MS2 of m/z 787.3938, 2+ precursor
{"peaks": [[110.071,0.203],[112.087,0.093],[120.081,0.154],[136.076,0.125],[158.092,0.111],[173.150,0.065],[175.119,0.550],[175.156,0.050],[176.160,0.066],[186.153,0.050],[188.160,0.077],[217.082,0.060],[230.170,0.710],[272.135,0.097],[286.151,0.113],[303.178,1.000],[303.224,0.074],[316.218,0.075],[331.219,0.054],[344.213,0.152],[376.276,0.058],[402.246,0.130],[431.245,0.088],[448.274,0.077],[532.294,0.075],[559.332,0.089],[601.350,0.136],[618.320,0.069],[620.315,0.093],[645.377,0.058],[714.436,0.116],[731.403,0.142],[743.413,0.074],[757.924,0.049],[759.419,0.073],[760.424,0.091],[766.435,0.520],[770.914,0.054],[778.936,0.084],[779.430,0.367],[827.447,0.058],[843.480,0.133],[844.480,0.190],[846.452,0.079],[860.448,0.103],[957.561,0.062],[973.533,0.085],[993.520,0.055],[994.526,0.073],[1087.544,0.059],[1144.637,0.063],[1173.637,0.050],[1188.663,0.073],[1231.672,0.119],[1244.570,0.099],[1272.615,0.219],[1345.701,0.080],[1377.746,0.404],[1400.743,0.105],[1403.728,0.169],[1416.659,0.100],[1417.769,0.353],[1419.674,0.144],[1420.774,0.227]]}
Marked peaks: 175.119: y1, 303.178: y2, 331.219: b1, 532.294: b4, 645.377: b5, 759.419: b6, 846.452: b7, 993.520: b8, 158.092: y1-NH3, 286.151: y2-NH3, 303.224: a1, 112.087: imm. R-NH3, 120.081: imm. F, 136.076: imm. Y, 230.170: whole tag
Interpretation: (tmt)-TGSGLNSFYDQR (0.99)
Modifications: a TMT 6/10/11-plex tag on the N-terminus
Precursor error: -0.3 ppm
Matched intensity: 35%
Backbone bonds with an ion: 8 of 11
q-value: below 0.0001
From protein: E3 SUMO-protein ligase RanBP2 (RANBP2, P49792)
Taxon: Homo sapiens

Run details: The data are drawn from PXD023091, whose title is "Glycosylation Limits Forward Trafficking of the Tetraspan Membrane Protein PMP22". Sample from Homo sapiens. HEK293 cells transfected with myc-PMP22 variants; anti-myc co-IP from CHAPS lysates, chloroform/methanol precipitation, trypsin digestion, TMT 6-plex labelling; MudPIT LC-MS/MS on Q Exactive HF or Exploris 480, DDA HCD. Conditions of this sample: strain: HEK293; material: cell lysate; treatment: anti-myc co-immunoprecipitation (PMP22 bait); extract: anti-myc immunoprecipitate; method: TMT 6-plex, MudPIT LC-MS/MS. Protein cleavage by trypsin. Fragment ions were generated by HCD.